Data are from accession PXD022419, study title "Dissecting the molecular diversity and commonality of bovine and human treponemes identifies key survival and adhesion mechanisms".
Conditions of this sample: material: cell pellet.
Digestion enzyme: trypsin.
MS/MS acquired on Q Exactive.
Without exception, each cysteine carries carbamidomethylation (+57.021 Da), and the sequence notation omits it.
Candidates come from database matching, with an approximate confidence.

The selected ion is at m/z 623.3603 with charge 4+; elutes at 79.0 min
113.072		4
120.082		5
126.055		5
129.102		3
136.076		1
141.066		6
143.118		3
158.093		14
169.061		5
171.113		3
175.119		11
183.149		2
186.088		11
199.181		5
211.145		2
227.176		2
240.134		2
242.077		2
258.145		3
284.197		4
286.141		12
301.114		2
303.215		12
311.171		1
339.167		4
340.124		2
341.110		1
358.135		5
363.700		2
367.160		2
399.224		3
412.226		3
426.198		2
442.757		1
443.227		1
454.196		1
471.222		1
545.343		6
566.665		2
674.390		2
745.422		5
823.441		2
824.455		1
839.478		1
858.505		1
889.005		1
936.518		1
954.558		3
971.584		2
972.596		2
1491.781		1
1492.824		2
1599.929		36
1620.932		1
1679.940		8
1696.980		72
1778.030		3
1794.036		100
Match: NADGILIPPPLRFDILAEIEKR
Conf.: 99%
Mods: none
Molecular formula: C114H188N30O32
Calculated monoisotopic mass: 2489.4006 Da
Share of listed intensity explained: 87%
Backbone bonds with an ion: 14 of 21
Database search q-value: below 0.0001
From protein: Class II fructose-1,6-bisphosphate aldolase (fba, A0A0B7GVL6)
What each peak is:
113.072		4 = none
120.082		5 = Imm-F
126.055		5 = none
129.102		3 = none
136.076		1 = none
141.066		6 = none
143.118		3 = GI-CO internal
158.093		14 = a2
169.061		5 = b2-NH3
171.113		3 = GI internal
175.119		11 = y1
183.149		2 = IP-CO internal
186.088		11 = b2
199.181		5 = IL-CO internal
211.145		2 = IP internal
227.176		2 = IL internal
240.134		2 = EK-H2O internal
242.077		2 = none
258.145		3 = EK internal
284.197		4 = GIL internal
286.141		12 = DGI internal
301.114		2 = b3
303.215		12 = y2
311.171		1 = none
339.167		4 = none
340.124		2 = b4-H2O
341.110		1 = b4-NH3
358.135		5 = b4
363.700		2 = none
367.160		2 = none
399.224		3 = DGIL internal
412.226		3 = none
426.198		2 = none
442.757		1 = none
443.227		1 = a5
454.196		1 = b5-NH3
471.222		1 = b5
545.343		6 = y4
566.665		2 = none
674.390		2 = y5
745.422		5 = y6
823.441		2 = none
824.455		1 = none
839.478		1 = none
858.505		1 = y7
889.005		1 = y15-NH3 2+
936.518		1 = none
954.558		3 = y8-NH3
971.584		2 = y8
972.596		2 = none
1491.781		1 = none
1492.824		2 = none
1599.929		36 = y13
1620.932		1 = none
1679.940		8 = y14-NH3
1696.980		72 = y14
1778.030		3 = none
1794.036		100 = y15